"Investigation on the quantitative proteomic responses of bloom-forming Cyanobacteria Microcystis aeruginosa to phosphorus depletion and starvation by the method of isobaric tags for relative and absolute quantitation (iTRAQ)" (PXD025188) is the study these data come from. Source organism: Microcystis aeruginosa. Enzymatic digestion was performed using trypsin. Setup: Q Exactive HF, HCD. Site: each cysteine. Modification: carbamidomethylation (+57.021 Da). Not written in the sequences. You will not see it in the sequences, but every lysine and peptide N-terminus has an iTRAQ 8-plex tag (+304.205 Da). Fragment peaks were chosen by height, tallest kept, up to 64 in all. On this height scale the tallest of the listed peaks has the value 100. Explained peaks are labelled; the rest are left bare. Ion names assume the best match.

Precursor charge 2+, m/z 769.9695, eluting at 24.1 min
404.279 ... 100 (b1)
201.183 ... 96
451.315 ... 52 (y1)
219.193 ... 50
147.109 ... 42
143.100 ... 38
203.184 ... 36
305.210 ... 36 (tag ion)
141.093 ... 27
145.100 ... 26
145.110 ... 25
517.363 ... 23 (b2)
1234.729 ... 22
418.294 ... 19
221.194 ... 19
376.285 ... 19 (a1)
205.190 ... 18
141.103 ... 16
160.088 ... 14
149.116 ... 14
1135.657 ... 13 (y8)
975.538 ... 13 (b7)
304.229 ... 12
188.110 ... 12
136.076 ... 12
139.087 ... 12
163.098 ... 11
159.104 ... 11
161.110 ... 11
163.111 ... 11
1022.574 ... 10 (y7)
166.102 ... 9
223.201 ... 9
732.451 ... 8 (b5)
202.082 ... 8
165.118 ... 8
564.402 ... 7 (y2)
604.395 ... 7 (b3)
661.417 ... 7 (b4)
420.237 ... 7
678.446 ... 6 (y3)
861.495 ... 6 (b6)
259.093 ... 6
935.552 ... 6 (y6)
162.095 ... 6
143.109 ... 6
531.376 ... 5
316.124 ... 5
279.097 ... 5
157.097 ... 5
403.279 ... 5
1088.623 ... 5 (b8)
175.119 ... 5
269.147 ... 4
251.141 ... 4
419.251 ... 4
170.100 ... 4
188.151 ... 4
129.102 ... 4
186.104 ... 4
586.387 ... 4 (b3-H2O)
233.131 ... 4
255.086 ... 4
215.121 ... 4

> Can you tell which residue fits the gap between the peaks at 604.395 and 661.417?
Delta = 57.022; match: glycine (G) (residue mass 57.021).

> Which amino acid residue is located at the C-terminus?
Lysine, symbol K.

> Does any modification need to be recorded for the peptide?
No, nothing to report.

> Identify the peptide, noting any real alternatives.
1. VISGAENLK 99%

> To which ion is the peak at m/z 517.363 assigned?
The peak at m/z 517.363 is the ion b2, which here means the first 2 residues (VI), charge 1+.